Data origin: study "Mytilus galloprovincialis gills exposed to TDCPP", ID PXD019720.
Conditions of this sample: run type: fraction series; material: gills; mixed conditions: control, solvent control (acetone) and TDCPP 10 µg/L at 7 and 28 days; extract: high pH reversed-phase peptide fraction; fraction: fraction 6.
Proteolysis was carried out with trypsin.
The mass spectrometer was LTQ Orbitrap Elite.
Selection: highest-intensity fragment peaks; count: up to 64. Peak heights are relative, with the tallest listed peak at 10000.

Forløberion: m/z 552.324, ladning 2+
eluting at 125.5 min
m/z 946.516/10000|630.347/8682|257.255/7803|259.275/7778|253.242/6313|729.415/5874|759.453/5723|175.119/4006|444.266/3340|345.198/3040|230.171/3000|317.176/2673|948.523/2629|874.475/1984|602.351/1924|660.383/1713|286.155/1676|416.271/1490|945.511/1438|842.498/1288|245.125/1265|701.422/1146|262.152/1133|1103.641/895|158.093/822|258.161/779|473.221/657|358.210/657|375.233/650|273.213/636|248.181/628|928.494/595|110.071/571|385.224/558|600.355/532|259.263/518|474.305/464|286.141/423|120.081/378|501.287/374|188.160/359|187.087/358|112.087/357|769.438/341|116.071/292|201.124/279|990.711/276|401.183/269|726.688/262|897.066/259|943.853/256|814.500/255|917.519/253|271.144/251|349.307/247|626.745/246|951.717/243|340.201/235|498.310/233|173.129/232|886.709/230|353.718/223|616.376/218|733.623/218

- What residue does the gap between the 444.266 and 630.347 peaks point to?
  The gap comes to 186.081. The residue that fits is tryptophan (W), residue mass 186.079.

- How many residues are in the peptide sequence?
  7 residues.

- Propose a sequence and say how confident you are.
  (+229.16)-DVWVLSR [0.99]

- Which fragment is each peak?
  175.12,y1
262.15,y2
375.23,y3
474.31,y4
660.38,y5
759.45,y6
345.20,b1
444.27,b2
630.35,b3
729.42,b4
842.50,b5
158.09,y1-NH3
245.13,y2-NH3
358.21,y3-NH3
416.27,a2
602.35,a3
701.42,a4
814.50,a5
1103.64,precursor
173.13,int. LS-CO
201.12,int. LS
258.16,int. VW-CO
286.16,int. VW
385.22,int. VWV
498.31,int. VWVL
112.09,imm. R-NH3
230.17,whole tag

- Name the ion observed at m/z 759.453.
  m/z 759.453: y6, the last 6 residues (VWVLSR), charge 1+.

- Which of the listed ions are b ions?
  b1, b2, b3, b4 and b5.

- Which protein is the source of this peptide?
  Aminopeptidase (MGAL_10B092216A, A0A8B6HNS1), residues 820 to 826.

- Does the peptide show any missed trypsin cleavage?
  No missed sites.